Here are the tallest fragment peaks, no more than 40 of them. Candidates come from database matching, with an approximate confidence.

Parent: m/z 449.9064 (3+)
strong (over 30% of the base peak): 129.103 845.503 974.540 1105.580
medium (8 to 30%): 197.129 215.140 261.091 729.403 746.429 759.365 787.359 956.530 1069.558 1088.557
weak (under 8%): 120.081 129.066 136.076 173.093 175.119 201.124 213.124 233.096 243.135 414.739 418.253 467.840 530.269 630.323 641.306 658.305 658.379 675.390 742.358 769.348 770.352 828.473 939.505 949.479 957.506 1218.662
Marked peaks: 175.119 y1; 418.253 y3; 675.390 y5; 746.429 y6; 845.503 y7; 974.540 y8; 1105.580 y9; 1218.662 y10; 243.135 b2; 530.269 y4-NH3; 729.403 y6-NH3; 828.473 y7-NH3; 414.739 y7-NH3^2; 956.530 y8-H2O; 957.506 y8-NH3; 1088.557 y9-NH3; 215.140 a2; 233.096 internal ME-CO; 261.091 internal ME
Match: EIMEVAKERSR
Est. probability: 0.99
Modifications: none
Calculated monoisotopic mass: 1346.6976 Da
Explained intensity: 69%
Backbone bonds with an ion: 8 of 10
From protein: Splicing factor ESS-2 homolog (ESS2, Q96DF8)
Location: 165-175
Taxon: Homo sapiens
Precursor neutral mass: 1346.697 Da

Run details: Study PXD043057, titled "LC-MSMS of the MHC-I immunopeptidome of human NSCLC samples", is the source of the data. The specimen is from Homo sapiens. The sample: material: lung tumor tissue; clinical group: non-small cell lung carcinoma; extract: MHC class I immunoprecipitation (W6/32), eluted peptides. Enzyme field: none; sample not digested. Acquisition was done on orbitrap.